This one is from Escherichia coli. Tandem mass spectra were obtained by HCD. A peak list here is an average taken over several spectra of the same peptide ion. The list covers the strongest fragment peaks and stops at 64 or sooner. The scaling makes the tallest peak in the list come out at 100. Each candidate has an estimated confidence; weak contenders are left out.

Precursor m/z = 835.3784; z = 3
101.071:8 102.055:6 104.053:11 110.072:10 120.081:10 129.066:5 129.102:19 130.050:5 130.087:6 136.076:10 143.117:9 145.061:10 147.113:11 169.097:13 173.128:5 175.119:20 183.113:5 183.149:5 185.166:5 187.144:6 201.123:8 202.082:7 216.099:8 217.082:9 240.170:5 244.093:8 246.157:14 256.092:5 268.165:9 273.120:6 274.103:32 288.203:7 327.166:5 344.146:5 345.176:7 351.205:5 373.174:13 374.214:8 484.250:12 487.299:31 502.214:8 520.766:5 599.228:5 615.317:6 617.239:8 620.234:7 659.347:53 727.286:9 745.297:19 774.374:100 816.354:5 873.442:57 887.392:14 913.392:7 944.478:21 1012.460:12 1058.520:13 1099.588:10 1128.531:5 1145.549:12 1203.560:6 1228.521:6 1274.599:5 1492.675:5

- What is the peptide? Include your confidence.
  SGEVEDQPAVTDMSNAVDGDLQAR (near certain, 99%)

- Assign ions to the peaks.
  774.374	y7
873.442	y8
659.347	y6
274.103	b3
487.299	y4
944.478	y9
175.119	y1
745.297	b7
246.157	y2
1058.520	y10
373.174	b4
169.097	internal PA
1145.549	y11
1012.460	b10
104.053	Imm-M
145.061	b2
268.165	internal PAV
217.082	internal TD
727.286	b7-18
244.093	internal DQ
201.123	internal VT
101.071	Imm-Q
502.214	b5
216.099	internal DQ-28
617.239	b6
374.214	y3
345.176	a4
202.082	internal SN
913.392	b9
102.055	Imm-E
1228.521	b12
273.120	internal SNA
1492.675	y14
520.766	y10-18^2
183.113	internal VT-18
173.128	internal VT-28
599.228	b6-18
1128.531	y11-17
256.092	b3-18
344.146	internal VED

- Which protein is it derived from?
  UPF0502 protein YceH (yceH, P29217), residues 168 to 191.

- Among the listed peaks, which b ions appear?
  b2, b3, b4, b5, b6, b7, b9, b10 and b12.

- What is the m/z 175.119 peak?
  Peak at m/z 175.119, assigned y1: the last residue (R), charge 1+.

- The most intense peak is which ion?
  The peak at m/z 774.374 is assigned to y7, which represents the last 7 residues (DGDLQAR), charge 1+.